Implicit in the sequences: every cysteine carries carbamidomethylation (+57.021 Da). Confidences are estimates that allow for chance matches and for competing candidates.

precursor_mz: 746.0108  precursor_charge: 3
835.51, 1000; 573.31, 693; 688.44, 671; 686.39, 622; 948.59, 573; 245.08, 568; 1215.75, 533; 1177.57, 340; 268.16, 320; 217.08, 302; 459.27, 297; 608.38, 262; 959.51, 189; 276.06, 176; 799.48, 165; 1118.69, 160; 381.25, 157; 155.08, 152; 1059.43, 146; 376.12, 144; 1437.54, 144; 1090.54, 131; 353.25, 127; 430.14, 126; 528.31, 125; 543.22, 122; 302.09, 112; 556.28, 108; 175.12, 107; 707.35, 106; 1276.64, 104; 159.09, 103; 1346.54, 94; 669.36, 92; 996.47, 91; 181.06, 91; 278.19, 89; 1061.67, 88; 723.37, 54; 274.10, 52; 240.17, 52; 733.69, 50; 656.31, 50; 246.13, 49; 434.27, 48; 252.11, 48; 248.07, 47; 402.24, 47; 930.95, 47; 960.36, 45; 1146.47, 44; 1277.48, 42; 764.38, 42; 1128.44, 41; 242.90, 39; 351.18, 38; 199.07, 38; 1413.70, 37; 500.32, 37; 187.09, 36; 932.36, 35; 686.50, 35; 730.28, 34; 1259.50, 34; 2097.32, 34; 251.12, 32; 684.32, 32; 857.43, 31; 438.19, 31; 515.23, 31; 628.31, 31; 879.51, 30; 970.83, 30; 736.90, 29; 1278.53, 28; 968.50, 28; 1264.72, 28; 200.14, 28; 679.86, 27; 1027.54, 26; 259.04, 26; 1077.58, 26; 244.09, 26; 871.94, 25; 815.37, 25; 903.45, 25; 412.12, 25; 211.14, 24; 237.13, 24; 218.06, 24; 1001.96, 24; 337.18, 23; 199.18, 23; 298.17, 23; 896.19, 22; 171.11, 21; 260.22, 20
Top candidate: DEMFWNHVSMCILNGGGIR
ID confidence: 0.99
Chemical formula: C96H146N28O28S3
Precursor error: +3.7 ppm
Matched intensity: 43%
Source protein: 5'-nucleotidase (NT5E, P21589)
Protein positions: 377-395
Species: Homo sapiens
Neutral mass: 2235.011 Da
Peak assignments:
ion	m/z
Imm-W	159.09
GI internal	171.11
y(1)	175.12
a(2)	217.08
HV internal	237.13
b(2)	245.08
NH internal	252.11
NHV internal	351.18
b(3)	376.12
y(4)	402.24
WNH internal	438.19
y(5)	459.27
y(6)-NH3	556.28
y(6)	573.31
y(7)-NH3	669.36
y(7)	686.39
y(13)++	707.35
y(14)++	764.38
y(8)	799.48
y(16)++	930.95
y(9)	959.51
b(7)	960.36
y(17)++	996.47
b(8)	1059.43
y(10)	1090.54
b(9)-H2O	1128.44
b(9)	1146.47
y(11)	1177.57
b(10)-H2O	1259.50
y(12)	1276.64
y(13)	1413.70
b(11)	1437.54

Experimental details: The sample was taken from Homo sapiens. Conditions of this sample: strain: HCA2-hTert; material: primary fibroblasts; genotype: wild type; treatment: heavy SILAC labeling (13C6 Arg, 13C6 Lys); time: 4 days of labeling; medium: SILAC MEM with 15% dialyzed FBS; setting: confluent quiescent culture; fraction: 8. The fragments were produced by HCD.